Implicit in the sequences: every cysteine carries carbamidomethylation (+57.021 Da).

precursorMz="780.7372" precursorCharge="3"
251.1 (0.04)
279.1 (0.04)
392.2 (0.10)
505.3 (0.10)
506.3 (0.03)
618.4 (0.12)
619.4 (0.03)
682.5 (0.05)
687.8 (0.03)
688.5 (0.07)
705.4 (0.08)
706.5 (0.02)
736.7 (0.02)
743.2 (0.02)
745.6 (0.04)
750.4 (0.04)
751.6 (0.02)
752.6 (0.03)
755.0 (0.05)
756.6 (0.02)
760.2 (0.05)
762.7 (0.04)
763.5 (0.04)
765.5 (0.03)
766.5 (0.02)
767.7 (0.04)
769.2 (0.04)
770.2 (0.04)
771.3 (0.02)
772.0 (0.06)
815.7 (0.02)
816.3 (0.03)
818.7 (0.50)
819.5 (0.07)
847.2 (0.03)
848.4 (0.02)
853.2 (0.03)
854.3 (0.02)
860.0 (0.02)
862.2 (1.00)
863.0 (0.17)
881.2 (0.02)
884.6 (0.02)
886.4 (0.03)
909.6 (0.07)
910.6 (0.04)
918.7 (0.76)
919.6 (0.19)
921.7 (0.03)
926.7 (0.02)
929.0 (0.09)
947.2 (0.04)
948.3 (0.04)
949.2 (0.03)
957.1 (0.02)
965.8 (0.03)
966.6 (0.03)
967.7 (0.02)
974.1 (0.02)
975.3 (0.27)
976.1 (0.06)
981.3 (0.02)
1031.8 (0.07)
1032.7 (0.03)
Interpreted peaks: 818.7 [y13(2+)], 862.2 [y14(2+) +S], 918.7 [y15(2+) +L], 975.3 [y16(2+) +L], 279.1 [b2 +DY], 392.2 [b3 +L], 505.3 [b4 +L], 618.4 [b5 +L], 705.4 [b6 +S], 251.1 [a2], 506.3 [b4 13C], 619.4 [b5 13C], 706.5 [b6 13C]
Sequences that fit:
* DYLLLSPSQNIDEILQHWR: 90%
Mods: none | Precursor mass error: -0.5 ppm | Share of listed intensity explained: 60% | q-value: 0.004 | Protein: Calcium-binding mitochondrial carrier protein SCaMC-2 (CGI_10017741, K1QR48) | Residues: 142-160 | Species: Magallana gigas | Observed mass: 2339.190 Da | Residues whose order the peaks leave open: D1-Y2, P7-R19

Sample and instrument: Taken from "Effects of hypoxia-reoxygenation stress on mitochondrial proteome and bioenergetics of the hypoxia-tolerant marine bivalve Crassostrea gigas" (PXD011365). Material from Magallana gigas was analysed. Sample details: material: gill mitochondria; extract: phosphoprotein-enriched mitochondrial proteins. Digestion: trypsin. Expect fragment mass errors of up to 0.5 m/z.